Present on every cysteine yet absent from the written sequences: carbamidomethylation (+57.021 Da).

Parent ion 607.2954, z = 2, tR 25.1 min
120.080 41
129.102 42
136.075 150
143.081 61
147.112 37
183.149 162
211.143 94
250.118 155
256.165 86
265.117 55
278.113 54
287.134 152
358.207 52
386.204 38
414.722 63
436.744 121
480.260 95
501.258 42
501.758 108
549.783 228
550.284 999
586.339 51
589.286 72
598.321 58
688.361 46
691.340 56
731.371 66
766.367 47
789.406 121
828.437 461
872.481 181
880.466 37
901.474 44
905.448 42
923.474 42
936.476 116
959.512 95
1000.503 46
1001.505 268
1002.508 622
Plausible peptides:
  NYFTVAQNEK, probability 99%
PTMs: none | Theoretical neutral mass: 1212.5775 Da | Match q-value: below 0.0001 | Source protein: Sulfotransferase 1B1 (SULT1B1, O43704) | Taxon: Homo sapiens | Order taken from the database: N1-Y2, A6-E9
Matched peaks: y1 = 147.112, y5 = 589.286, y6 = 688.361, y7 = 789.406, y8 = 936.476, b2 = 278.113, y1-H2O = 129.102, y7-H2O++ = 386.204, a2 = 250.118, imm(F) = 120.080, imm(Y) = 136.075

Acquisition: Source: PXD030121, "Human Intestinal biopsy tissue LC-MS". Organism of origin: Homo sapiens. Sample details: material: colon biopsy tissue; clinical group: severe ulcerative colitis; treatment: none (no infliximab history). enzyme=trypsin. Run on Orbitrap Exploris 480, fragmented with HCD.